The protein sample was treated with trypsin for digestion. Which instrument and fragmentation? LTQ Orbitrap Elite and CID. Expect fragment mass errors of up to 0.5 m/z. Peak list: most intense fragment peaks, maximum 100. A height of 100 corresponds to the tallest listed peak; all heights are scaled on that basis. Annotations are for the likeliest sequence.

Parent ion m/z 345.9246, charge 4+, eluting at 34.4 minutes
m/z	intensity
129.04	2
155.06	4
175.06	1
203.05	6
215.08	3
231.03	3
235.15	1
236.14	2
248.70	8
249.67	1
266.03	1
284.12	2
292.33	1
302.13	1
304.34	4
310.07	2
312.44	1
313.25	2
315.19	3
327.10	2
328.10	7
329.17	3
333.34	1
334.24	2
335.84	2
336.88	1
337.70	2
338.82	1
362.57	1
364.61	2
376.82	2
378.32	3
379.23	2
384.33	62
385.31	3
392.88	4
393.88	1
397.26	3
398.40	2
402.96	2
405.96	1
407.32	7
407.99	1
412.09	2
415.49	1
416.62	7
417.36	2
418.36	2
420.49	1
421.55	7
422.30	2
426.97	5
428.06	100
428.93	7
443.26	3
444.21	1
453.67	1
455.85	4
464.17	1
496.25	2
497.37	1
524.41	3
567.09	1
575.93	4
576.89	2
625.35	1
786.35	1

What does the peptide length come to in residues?
Residue count: 12.

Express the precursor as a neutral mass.
The neutral mass is 1379.669 Da, from (m/z − 1.00728) × 4.

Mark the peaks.
* 397.26 = y3
* 248.70 = y4++
* 455.85 = y8++
* 524.41 = y9++
* 575.93 = y10++
* 384.33 = y10+++
* 428.06 = y11+++
* 231.03 = b2
* 334.24 = b3
* 203.05 = a2

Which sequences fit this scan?
VMCHDAVEVLHK - 99%

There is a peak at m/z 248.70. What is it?
The m/z 248.70 peak is y4++, meaning the last 4 residues (VLHK), charge 2+.